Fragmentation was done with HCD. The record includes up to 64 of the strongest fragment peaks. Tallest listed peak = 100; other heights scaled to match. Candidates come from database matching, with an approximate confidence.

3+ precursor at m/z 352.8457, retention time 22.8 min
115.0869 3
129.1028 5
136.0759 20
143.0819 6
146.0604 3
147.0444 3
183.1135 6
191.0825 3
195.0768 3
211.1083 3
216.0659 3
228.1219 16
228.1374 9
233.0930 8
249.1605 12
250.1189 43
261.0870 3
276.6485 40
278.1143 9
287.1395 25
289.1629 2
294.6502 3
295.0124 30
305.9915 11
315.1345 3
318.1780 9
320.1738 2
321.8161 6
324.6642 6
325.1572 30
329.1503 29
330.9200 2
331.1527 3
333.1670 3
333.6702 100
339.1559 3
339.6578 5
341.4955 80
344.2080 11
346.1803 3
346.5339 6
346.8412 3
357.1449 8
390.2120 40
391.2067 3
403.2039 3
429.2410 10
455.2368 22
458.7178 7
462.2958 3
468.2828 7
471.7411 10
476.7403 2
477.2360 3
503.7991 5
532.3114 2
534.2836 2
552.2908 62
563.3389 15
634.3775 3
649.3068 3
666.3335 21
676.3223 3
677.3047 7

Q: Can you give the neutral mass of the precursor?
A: 1055.515 Da; that is (m/z − 1.00728) times 3.

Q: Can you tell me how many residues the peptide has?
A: Peptide length = 9 residues.

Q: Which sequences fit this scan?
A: NYINPHNGK
ID confidence: 99%

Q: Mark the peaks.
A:
m/z 333.6702: y6(2+)
m/z 552.2908: y5
m/z 250.1189: a2
m/z 276.6485: y5(2+)
m/z 390.2120: y7(2+)
m/z 325.1572: y6-NH3(2+)
m/z 455.2368: y4
m/z 666.3335: y6
m/z 136.0759: immonium Y
m/z 228.1219: y4(2+)
m/z 471.7411: y8(2+)
m/z 318.1780: y3
m/z 278.1143: b2
m/z 129.1028: y1-H2O
m/z 649.3068: y6-NH3
m/z 346.8412: p-H2O(3+)
m/z 261.0870: b2-NH3

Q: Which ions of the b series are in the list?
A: b2.

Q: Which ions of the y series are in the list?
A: y3, y4, y5, y6, y7 and y8.

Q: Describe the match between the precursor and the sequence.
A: The calculated value is m/z 352.8456, and the resulting error is +0.4 ppm.